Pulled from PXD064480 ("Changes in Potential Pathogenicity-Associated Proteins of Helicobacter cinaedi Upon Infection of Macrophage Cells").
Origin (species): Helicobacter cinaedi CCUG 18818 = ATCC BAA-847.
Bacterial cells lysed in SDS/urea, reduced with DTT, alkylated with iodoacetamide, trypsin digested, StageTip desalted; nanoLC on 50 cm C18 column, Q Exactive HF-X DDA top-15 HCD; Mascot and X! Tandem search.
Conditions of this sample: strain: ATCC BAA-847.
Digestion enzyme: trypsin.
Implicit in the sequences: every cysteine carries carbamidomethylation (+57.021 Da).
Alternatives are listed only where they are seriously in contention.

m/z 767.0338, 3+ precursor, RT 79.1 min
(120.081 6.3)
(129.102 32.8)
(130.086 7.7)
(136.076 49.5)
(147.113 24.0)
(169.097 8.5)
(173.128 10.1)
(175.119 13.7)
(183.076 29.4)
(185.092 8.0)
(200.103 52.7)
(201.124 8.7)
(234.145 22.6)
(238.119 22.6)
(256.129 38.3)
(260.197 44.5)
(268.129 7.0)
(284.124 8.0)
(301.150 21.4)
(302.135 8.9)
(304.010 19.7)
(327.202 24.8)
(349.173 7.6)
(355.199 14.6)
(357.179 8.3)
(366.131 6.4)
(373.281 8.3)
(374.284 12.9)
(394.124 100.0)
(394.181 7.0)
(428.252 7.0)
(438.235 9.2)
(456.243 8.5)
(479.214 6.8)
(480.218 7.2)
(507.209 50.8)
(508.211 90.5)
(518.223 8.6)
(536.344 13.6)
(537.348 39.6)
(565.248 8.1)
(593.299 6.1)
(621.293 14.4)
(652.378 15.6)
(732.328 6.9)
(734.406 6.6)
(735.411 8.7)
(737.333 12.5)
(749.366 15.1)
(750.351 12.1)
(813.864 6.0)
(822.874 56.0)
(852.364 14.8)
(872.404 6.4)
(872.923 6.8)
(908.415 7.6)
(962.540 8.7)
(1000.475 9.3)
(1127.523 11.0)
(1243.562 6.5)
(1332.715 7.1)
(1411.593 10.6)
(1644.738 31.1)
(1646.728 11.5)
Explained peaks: 822.874 y(15)++ | 200.103 b(2)+ | 256.129 int. PSA | 129.102 y(1)-H2O+ | 1644.738 y(15)+ | 183.076 b(2)-NH3+ | 147.113 y(1)+ | 238.119 int. PSA-H2O | 234.145 y(2)+ | 301.150 b(3)+ | 852.364 y(8)+ | 355.199 int. PSAV | 737.333 y(7)+ | 1127.523 y(10)+ | 518.223 int. PASFD | 357.179 int. TPSA | 565.248 y(5)+ | 284.124 b(3)-NH3+ | 130.086 y(1)-NH3+ | 349.173 y(3)+ | 872.404 y(16)++ | 120.081 Imm-F | 813.864 y(15)-H2O++
Possible identities:
  AQTPSAVPASFDFKDTASEDSK, highly likely, 90%
Modified residues: none | Formula: C99H151N25O38 | Precursor mass error: +6.3 ppm | Intensity explained: 38% | Cleavages seen: 11 of 21 | Species: Helicobacter cinaedi | Neutral mass: 2298.080 Da | Order not fixed by the main ion series: A1-Q2, P4-A6, P8-D12, F13-K14, T16-A17, S18-E19